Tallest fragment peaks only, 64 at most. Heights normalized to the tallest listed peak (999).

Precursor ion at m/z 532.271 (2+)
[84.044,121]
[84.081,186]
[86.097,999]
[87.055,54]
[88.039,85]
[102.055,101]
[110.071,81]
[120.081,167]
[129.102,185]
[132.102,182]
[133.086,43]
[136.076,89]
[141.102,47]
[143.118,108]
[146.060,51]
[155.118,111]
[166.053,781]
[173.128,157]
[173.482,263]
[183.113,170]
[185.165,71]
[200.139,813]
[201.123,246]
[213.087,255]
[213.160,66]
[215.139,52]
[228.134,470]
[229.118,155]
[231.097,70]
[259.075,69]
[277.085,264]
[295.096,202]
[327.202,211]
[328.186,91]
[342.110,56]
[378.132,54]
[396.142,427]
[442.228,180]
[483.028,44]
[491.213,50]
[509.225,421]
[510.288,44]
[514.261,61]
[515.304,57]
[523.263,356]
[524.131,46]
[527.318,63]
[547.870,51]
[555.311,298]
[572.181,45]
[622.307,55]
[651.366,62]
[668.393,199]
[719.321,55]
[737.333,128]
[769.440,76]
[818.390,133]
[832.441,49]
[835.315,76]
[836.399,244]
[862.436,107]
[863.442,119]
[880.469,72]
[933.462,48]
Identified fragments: 84.044 [immonium E-H2O], 86.097 [immonium L/I], 87.055 [a1+], 88.039 [immonium D], 102.055 [immonium E], 166.053 [y1+], 185.165 [internal-LV-CO], 200.139 [a2+], 201.123 [internal-DI-CO], 213.160 [internal-LV], 215.139 [internal-LT], 228.134 [b2+], 229.118 [internal-DI], 231.097 [y2-CH4SO+], 277.085 [y2-H2O+], 295.096 [y2+], 327.202 [b3+], 328.186 [internal-LVD], 378.132 [y3-H2O+], 396.142 [y3+], 442.228 [b4+], 491.213 [y4-H2O+], 509.225 [y4+], 523.263 [precursor-H2O++], 527.318 [a5+], 555.311 [b5+], 622.307 [y5+], 651.366 [b6-NH3+], 668.393 [b6+], 719.321 [y6-H2O+], 737.333 [y6+], 769.440 [b7+], 818.390 [y7-H2O+], 836.399 [y7+], 880.469 [b8-H2O+]
Call: NLVDILTEM[+15.9949]
ID confidence: 0.99
Mods: oxidation on M9 | Formula: C45H78N10O17S | Intensity explained: 72% | Species: Homo sapiens | Neutral mass: 1062.527 Da | Order not fixed by the main ion series: N1-L2

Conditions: The origin of the sample is Homo sapiens. No digest: the peptides were measured without adding a protease. Fragmentation: HCD; instrument: Orbitrap Fusion.